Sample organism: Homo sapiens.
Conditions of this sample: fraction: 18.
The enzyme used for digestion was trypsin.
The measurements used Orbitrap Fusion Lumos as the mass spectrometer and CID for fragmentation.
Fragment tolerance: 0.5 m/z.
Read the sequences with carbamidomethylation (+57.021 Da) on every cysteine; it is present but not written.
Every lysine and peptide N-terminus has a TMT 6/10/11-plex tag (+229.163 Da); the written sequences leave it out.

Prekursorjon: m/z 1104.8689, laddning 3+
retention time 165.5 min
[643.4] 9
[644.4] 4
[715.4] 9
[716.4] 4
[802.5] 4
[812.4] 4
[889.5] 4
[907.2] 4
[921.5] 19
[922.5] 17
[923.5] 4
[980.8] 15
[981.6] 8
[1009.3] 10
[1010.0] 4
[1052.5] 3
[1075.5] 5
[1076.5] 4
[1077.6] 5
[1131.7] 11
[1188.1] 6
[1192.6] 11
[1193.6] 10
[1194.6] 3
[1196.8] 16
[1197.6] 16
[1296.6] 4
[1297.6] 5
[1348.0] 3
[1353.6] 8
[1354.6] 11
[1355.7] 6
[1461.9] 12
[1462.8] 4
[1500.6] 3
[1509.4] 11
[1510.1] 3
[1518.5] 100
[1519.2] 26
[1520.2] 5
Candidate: TLSAISSSTDPTSYDGFGPFMPGFDIIPY
Confidence: 90%
Next best: nothing close
Monoisotopic mass: 3311.5787 Da; Share of listed intensity explained: 31%; Cleavages seen: 10 of 28; Protein: Ornithine aminotransferase, mitochondrial (OAT, P04181); Position in protein: 181-209; Observed mass: 3311.585 Da; Residues the ladder does not order: T1-I5, S8-T9, P11-G16, P19-F20, P22-Y29
Annotation:
921.5: y8
1196.8: b21^2+
980.8: b17^2+
1192.6: b10
1193.6: b10 M+1
1009.3: b18^2+
715.4: b5
1353.6: y12
1077.6: b9
716.4: b5 M+1
802.5: b6
889.5: b7
1296.6: y11
1052.5: y9
1500.6: y13